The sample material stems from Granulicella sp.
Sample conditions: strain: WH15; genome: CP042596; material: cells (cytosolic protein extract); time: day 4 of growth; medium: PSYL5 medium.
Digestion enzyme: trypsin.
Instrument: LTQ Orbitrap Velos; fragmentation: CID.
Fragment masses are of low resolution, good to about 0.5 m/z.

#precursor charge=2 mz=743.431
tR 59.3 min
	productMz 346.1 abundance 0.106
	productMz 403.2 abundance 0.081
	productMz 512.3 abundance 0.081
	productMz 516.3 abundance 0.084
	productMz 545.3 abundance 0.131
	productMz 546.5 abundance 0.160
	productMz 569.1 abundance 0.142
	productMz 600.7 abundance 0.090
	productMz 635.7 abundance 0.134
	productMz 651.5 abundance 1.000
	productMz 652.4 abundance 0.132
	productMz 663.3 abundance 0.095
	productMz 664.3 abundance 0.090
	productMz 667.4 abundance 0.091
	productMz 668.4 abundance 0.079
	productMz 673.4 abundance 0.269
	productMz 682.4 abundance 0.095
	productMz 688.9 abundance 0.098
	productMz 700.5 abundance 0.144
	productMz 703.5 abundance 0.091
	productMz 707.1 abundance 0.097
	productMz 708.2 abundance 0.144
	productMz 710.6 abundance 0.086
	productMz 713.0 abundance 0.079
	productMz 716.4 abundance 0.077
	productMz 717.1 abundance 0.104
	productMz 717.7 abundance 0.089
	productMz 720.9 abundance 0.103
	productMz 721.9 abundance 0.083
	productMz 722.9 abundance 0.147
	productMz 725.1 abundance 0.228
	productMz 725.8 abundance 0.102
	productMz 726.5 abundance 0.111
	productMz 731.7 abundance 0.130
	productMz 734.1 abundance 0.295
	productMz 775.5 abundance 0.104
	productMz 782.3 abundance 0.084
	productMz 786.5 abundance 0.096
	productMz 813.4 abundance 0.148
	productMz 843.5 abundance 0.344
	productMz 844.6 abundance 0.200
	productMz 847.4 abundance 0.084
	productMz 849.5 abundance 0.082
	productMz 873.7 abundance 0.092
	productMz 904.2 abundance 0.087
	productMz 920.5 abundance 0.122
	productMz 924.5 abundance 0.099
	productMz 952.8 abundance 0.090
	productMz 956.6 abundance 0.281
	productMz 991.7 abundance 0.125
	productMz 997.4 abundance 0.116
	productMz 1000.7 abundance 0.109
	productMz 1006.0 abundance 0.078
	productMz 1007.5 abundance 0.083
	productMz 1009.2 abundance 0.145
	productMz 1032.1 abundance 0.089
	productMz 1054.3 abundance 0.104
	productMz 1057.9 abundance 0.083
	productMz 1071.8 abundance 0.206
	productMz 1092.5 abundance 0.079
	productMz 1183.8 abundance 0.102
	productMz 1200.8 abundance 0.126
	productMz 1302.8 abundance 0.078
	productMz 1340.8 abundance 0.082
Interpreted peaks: y_5 at 545.3; y_6 at 673.4; y_7 at 786.5; y_8 at 843.5; y_9 at 956.6; y_11 at 1200.8; y_12^2 at 651.5; b_8 at 813.4; b_11 at 1183.8; b_5-H2O at 512.3; b_7-H2O at 682.4; b_9-NH3 at 924.5; y_8+i at 844.6
Suggested sequence: AITEDLGIKLEGVK
Confidence: 0.99
Theoretical neutral mass: 1484.8450 Da
Neutral mass: 1484.847 Da
Order not fixed by the main ion series: A1-I2, E4-D5, L10-E11, G12-K14